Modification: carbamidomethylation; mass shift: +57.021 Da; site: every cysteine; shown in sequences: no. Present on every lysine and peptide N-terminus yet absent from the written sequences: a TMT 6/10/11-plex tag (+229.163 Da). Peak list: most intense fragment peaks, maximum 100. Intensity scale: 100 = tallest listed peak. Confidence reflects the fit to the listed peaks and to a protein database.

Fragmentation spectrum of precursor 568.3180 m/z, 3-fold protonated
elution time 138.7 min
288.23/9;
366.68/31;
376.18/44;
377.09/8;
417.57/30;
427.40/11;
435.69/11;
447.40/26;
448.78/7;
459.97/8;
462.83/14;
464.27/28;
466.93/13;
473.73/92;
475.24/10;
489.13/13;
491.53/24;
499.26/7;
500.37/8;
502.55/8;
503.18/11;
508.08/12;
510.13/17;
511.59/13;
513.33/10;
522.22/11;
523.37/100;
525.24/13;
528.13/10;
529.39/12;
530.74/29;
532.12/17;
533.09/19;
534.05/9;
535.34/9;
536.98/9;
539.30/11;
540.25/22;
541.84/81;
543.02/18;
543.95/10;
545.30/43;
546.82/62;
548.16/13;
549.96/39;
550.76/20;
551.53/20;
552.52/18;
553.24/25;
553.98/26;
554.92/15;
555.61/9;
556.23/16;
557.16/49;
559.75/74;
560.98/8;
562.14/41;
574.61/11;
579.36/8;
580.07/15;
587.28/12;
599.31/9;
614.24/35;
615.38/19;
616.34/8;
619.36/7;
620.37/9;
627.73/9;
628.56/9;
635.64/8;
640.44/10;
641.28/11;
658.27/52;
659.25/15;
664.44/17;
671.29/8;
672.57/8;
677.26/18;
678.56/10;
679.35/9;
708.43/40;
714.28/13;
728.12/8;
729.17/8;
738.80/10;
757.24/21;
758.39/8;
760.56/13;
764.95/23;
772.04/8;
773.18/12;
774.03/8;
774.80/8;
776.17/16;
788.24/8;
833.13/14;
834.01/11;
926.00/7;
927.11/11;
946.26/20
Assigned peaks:
* 288.23 = y2
* 545.30 = y4
* 658.27 = y5
* 757.24 = y6
* 435.69 = y7^2+
* 677.26 = b4
* 776.17 = b5
* 417.57 = b6^2+
* 946.26 = b7
* 473.73 = b7^2+
* 523.37 = b8^2+
* 708.43 = b11^2+
* 764.95 = b12^2+
* 464.27 = y8^2+ or a2
* 562.14 = precursor-H2O^3+
* 758.39 = y6 M+1
Leading candidate: M(+15.99)DQGVGLVLQELR
Estimated confidence: 99%
Mods: oxidation on M1
Chemical formula: C70[13C]4H128N19[15N]O23S
Theoretical neutral mass: 1701.9286 Da
Protein: N-sulphoglucosamine sulphohydrolase (SGSH, P51688)
Taxon: Homo sapiens
Observed mass: 1701.932 Da

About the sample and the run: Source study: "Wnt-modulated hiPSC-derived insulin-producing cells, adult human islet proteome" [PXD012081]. The specimen is from Homo sapiens. Experimental condition: run type: fraction series; material: hiPSC-derived pancreatic endocrine cells and adult pancreatic islets (mixed in TMT pool); extract: basic pH reversed-phase peptide fraction. Proteolysis: trypsin. Precursors were fragmented using CID; instrument: Orbitrap Fusion. Fragments were measured at unit resolution, so match them within 0.5 m/z.